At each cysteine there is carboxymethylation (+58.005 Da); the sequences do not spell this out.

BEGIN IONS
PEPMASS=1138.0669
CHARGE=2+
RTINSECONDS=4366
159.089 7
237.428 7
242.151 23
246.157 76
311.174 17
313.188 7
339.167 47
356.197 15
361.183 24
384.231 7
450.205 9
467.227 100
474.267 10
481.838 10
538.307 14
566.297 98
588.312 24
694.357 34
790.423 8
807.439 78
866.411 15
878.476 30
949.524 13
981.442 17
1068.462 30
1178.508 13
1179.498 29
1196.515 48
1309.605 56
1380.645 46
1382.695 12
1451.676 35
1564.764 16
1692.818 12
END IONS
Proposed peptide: QNLQVQLAAIQSDYDNLN[+0.9840]AR
Estimated confidence: 99%
Modified residues: deamidation on N18; Elemental formula: C96H155N29O35; Intensity explained: 91%; Cleavages seen: 14 of 19
Identified fragments: internal LQ = 242.151; y2 = 246.157; internal QLA = 313.188; b3-NH3 = 339.167; b3 = 356.197; y3 = 361.183; b4-NH3 = 467.227; y4 = 474.267; b5-NH3 = 566.297; y5 = 588.312; b6-NH3 = 694.357; b7-NH3 = 807.439; y7 = 866.411; b8-NH3 = 878.476; b9-NH3 = 949.524; y8 = 981.442; y9 = 1068.462; y10-H2O = 1178.508; y10-NH3 = 1179.498; y10 = 1196.515; y11 = 1309.605; y12 = 1380.645; y13 = 1451.676; y14 = 1564.764; y15 = 1692.818

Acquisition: Organism(s): Mytilus edulis. Cleaved with trypsin. Note that the instrument was Orbitrap Fusion.